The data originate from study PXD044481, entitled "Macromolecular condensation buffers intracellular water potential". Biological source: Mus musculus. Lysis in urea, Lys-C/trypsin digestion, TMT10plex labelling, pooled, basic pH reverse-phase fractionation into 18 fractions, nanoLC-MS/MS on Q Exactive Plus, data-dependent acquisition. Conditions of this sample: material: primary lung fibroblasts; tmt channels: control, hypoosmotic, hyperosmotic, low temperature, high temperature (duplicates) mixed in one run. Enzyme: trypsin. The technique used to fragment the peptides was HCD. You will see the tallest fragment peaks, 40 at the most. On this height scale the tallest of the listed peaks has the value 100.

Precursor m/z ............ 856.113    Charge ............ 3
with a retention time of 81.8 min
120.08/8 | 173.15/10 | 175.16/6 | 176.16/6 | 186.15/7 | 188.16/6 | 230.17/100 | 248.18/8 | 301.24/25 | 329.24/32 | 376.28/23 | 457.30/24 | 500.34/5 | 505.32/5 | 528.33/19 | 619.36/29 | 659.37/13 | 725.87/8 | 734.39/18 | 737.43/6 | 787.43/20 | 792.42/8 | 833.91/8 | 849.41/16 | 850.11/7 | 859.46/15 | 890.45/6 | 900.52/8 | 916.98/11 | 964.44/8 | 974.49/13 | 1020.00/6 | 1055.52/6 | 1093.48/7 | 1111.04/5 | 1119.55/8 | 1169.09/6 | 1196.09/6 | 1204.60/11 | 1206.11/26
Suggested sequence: [+229.1629]-VQAMQISEK[+229.1629]EDDDNEK[+229.1629] [very high]
Monoisotopic mass: 2565.3201 Da; Backbone bonds with an ion: 14 of 15; Taxon: Mus musculus
Fragment annotation:
- tag ion, 230.17
- b1, 329.24
- y3, 619.36
- a1, 301.24
- b2, 457.30
- y1, 376.28
- b5, 787.43
- b3, 528.33
- y4, 734.39
- y5, 849.41
- b11 2+, 859.46
- b13 2+, 974.49
- b4, 659.37
- b12 2+, 916.98
- b6, 900.52
- y6, 964.44
- y8 2+, 725.87
- y15 2+, 1119.55
- y10 2+, 833.91
- y7, 1093.48
- parent-H2O 3+, 850.11
- y13 2+, 1020.00
- y11 2+, 890.45
- b9 2+, 737.43
- y14 2+, 1055.52
- y2, 505.32
- a3, 500.34
- y15-NH3 2+, 1111.04